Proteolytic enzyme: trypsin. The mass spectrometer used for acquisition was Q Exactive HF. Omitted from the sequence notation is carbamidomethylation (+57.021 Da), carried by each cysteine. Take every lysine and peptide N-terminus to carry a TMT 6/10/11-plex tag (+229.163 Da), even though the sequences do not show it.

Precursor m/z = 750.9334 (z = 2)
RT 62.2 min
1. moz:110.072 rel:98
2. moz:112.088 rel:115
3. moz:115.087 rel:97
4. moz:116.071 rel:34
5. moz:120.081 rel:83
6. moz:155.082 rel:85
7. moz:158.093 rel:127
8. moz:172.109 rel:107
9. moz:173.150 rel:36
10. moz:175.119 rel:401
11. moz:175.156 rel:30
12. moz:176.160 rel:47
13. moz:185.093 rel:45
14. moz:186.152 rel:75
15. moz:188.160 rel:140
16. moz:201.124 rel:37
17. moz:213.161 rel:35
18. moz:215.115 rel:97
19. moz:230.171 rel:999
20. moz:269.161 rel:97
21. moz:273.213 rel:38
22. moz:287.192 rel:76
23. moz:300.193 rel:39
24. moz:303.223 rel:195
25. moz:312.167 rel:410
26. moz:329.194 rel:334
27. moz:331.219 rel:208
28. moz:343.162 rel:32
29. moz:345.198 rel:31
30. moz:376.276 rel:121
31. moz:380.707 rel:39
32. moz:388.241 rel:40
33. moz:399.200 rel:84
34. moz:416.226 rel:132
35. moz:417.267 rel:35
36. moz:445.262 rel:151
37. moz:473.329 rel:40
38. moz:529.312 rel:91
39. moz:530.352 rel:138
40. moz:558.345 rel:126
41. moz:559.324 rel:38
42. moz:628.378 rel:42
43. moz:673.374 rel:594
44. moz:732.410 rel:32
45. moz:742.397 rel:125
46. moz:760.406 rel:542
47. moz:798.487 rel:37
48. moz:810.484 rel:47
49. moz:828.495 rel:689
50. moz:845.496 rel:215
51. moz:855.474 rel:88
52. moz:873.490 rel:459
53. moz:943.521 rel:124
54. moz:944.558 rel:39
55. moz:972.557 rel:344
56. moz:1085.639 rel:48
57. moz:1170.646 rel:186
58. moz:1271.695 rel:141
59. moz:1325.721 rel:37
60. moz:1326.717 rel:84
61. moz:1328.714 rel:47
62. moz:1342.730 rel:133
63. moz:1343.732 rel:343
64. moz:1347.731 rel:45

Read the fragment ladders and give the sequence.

Precursor record: m/z 750.9334 | charge 2+ | neutral mass 1499.852 Da.

y ions, from the C-terminus, starting at water plus a proton (19.018):
y1 175.119: +156.101 = R
y3 329.194: +154.075 = a gap (could be G + P, in either order)
y4 416.226: +87.032 = S
y5 529.312: +113.086 = L/I
y6 628.378: +99.066 = V
y8 828.495: +200.117 = a gap (could be L/I + S, or T + V, in either order)
y9 943.521: +115.026 = D
y? 1170.646: +227.125 = a gap (could be A + R, or L/I + N, or Q + V, in either order)
Interval from the last y ion to the full peptide (MH+): 330.21 = T with the terminal +229.16

b ladder (N-terminus first), start = proton (1.007):
b1 331.219: +330.212 = T with the terminal +229.16
b2 388.241: +57.022 = G
b3 445.262: +57.021 = G
b4 558.345: +113.083 = L/I
b5 673.374: +115.029 = D
b6 760.406: +87.032 = S
b7 873.490: +113.084 = L/I
b8 972.557: +99.067 = V
b9 1085.639: +113.082 = L/I

That gives TGGLDSLVLS<154.075>R; these steps do not settle the rest. L is written for L/I.

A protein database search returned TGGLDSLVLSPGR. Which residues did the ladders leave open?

PG accounts for the 154.075 gap (calc. 154.074).
Total: 1499.851 Da calculated, 1499.852 Da from the precursor.

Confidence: firm, 99%
Fragment assignments:
230.17  intact tag
828.50  y8
673.37  b5
760.41  b6
873.49  b7
312.17  y3-17
175.12  y1
972.56  b8
329.19  y3
845.50  a7
331.22  b1
303.22  a1
1170.65  y12
445.26  b3
530.35  a4
416.23  y4
158.09  y1-17
558.35  b4
742.40  b6-18
943.52  y9
112.09  imm. R-17
215.12  y2-17
529.31  y5
855.47  b7-18
155.08  int PG
399.20  y4-17
1085.64  b9
810.48  y8-18
185.09  int SP
628.38  y6
388.24  b2
300.19  int SLV
944.56  a8
201.12  int SL
417.27  a3
213.16  int LV
343.16  int GGLD
732.41  a6